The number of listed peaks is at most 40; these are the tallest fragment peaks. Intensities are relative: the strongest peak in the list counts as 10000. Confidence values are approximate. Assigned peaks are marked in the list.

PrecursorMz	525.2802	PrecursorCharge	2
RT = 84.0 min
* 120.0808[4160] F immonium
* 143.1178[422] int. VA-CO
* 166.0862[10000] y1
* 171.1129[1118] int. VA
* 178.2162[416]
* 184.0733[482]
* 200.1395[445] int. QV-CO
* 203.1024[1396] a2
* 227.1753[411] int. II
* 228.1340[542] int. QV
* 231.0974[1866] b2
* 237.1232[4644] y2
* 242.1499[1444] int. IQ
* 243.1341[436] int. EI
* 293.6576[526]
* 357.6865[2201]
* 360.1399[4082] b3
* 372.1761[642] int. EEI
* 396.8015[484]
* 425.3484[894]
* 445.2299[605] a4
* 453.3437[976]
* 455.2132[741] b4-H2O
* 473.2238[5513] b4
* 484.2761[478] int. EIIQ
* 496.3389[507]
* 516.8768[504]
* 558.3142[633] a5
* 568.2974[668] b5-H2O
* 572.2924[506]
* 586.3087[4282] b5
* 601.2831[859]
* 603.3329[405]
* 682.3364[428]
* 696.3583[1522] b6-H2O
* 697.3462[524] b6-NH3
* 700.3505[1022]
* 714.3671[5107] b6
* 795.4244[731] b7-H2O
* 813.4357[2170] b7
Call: TEEIIQVAF
Est. probability: 99%
Alternative assignments: none found
Modified residues: none
Theoretical neutral mass: 1048.5441 Da
Intensity explained: 84%
Protein: Lysophosphatidylcholine acyltransferase 2 (LPCAT2, Q7L5N7)
Position in protein: 429-437
Species: Homo sapiens
Residues whose order the peaks leave open: T1-E2

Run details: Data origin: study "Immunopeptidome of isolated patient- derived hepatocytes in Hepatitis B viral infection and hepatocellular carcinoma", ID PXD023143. The sample was prepared from Homo sapiens. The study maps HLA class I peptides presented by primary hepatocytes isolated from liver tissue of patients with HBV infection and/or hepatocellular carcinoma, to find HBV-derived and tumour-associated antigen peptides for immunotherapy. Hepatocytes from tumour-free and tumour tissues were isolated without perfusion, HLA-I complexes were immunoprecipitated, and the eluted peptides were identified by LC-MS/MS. The sample: extract: HLA-I bound peptides (immunoprecipitation). The peptides went into the measurement without being digested by a protease. Mass spectrometer Orbitrap Fusion Lumos, fragmentation HCD.